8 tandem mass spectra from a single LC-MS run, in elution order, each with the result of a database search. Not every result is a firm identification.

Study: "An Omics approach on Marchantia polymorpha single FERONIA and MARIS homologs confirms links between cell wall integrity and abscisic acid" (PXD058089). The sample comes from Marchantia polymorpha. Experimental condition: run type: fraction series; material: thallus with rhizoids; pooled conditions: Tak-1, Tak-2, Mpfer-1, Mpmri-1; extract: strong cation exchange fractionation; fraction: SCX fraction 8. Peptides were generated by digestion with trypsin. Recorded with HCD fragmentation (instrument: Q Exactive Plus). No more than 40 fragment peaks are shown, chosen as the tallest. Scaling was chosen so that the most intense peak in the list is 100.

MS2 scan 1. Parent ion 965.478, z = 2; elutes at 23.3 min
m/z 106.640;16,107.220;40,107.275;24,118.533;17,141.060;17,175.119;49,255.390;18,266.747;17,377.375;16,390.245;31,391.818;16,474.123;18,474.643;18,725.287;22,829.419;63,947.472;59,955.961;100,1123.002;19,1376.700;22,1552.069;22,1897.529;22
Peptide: no confident match

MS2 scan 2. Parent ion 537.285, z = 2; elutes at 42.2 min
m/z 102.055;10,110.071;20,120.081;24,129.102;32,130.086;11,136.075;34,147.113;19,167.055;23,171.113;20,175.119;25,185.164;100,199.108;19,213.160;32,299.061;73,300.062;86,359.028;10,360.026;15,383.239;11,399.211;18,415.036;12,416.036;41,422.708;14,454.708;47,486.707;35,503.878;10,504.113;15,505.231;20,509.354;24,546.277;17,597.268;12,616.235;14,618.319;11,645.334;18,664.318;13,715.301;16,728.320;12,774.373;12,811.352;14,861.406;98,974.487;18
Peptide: VLSEFDHVK
Posterior probability: 95%
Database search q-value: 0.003
Assigned peaks: [(147.11, "y_1 +K"), (383.24, "y_3 +HV"), (645.33, "y_5 +FD"), (774.37, "y_6 +E"), (861.41, "y_7 +S"), (974.49, "y_8 +L"), (213.16, "b_2 +VL"), (129.10, "y_1-H2O"), (130.09, "y_1-NH3"), (185.16, "a_2"), (102.06, "Imm-E"), (110.07, "Imm-H"), (120.08, "Imm-F")]

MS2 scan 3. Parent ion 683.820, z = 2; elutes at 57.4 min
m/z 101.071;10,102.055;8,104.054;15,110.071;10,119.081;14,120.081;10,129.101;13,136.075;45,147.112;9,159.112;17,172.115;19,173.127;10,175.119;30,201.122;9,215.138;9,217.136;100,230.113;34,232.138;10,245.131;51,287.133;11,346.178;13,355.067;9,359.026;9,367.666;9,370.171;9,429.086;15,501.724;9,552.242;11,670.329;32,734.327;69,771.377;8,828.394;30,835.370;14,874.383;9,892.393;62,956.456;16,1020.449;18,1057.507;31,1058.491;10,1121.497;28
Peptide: no reliable match

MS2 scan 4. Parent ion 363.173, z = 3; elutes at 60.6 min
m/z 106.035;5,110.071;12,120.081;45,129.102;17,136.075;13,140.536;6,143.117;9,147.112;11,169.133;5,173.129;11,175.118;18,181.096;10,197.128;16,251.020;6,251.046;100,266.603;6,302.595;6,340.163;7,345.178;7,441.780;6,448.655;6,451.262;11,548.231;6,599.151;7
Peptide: no reliable match

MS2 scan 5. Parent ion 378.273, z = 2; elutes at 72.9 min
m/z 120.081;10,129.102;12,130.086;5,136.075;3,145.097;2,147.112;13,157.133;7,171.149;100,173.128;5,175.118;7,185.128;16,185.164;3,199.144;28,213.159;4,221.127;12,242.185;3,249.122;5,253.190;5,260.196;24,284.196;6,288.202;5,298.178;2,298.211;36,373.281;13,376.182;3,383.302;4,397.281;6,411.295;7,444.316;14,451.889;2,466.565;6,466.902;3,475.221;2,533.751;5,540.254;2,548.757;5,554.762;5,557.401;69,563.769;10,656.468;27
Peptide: VVLALLK
Posterior probability: 98%
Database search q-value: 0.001
Assigned peaks: [(147.11, "y_1 +K"), (260.20, "y_2 +L"), (373.28, "y_3 +L"), (444.32, "y_4 +A"), (557.40, "y_5 +L"), (656.47, "y_6 +V"), (199.14, "b_2 +VV"), (129.10, "y_1-H2O"), (130.09, "y_1-NH3"), (242.19, "y_2-H2O"), (171.15, "a_2"), (157.13, "internal LA-CO"), (185.13, "internal LA"), (185.16, "internal VL-CO"), (213.16, "internal VL"), (284.20, "internal VLA"), (298.21, "internal LAL"), (397.28, "internal VLAL"), (411.30, "internal LALL")]

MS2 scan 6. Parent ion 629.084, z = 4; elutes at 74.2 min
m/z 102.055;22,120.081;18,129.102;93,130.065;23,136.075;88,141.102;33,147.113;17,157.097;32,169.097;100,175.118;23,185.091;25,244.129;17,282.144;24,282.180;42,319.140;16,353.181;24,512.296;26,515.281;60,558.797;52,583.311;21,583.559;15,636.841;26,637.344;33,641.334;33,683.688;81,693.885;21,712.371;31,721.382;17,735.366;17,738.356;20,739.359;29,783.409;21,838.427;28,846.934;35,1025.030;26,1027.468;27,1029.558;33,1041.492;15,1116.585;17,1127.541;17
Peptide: no reliable match

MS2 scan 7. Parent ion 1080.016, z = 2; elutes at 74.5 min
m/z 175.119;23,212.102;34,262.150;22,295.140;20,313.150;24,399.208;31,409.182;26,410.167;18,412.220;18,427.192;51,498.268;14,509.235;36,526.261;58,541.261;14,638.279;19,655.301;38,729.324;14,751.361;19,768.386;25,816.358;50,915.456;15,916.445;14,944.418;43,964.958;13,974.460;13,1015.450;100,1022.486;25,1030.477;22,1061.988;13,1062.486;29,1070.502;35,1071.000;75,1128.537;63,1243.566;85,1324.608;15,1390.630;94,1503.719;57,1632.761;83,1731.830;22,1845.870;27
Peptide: no confident match

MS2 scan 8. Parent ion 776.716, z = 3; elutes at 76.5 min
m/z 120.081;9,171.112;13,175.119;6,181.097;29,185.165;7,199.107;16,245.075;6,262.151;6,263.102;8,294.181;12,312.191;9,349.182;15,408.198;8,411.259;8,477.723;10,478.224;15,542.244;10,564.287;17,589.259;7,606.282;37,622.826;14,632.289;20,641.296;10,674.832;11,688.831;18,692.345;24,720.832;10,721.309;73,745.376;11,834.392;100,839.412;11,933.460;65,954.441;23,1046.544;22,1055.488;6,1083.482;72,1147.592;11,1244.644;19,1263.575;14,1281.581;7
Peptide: unidentified